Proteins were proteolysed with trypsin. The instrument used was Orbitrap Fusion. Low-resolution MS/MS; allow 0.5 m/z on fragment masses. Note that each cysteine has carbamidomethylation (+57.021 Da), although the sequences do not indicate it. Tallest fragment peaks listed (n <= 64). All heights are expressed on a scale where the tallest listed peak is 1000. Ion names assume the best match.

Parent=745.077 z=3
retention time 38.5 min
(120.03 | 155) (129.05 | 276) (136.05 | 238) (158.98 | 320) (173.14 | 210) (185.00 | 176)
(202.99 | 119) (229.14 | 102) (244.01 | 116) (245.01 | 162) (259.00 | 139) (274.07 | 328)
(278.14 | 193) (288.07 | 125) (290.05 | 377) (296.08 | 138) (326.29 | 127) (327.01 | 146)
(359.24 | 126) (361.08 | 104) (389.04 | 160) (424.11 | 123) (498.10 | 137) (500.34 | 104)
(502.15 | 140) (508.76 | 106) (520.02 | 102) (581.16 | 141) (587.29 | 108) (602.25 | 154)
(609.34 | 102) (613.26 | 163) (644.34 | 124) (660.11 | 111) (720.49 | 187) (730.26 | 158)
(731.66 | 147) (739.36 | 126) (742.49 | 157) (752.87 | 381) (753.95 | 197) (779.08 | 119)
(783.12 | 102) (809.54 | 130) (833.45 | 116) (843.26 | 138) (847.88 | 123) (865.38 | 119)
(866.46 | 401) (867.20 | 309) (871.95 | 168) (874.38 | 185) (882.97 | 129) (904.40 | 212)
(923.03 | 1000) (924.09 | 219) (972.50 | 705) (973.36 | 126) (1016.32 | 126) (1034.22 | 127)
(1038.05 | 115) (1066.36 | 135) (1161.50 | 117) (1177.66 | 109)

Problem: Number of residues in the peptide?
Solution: It has 20 residues.

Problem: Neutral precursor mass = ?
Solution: The expression (m/z − 1.00728) × 3 evaluates to 2232.209 Da.

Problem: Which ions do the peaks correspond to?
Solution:
129.05 y1-H2O
158.98 b2
278.14 y2
290.05 b3
296.08 y5(2+)
389.04 b4
502.15 b5
581.16 y10(2+)
752.87 y13(2+)
809.54 y14(2+)
833.45 y7
866.46 y15(2+)
904.40 y8
923.03 y16(2+)
972.50 y17(2+)
1038.05 y18(2+)
1161.50 y10

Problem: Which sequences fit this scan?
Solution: TGMVLNITELKEAIETVIMK
ID confidence: 99%
Also possible: none

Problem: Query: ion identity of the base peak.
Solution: m/z 923.03 represents y16(2+), namely the last 16 residues (LNITELKEAIETVIMK), charge 2+.

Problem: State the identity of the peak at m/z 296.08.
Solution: The ion y5(2+) gives the peak at m/z 296.08; it corresponds to the last 5 residues (TVIMK), charge 2+.

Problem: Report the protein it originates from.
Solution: 6-pyruvoyl tetrahydrobiopterin synthase (pr, P48611, Drosophila melanogaster), residues 62 to 81.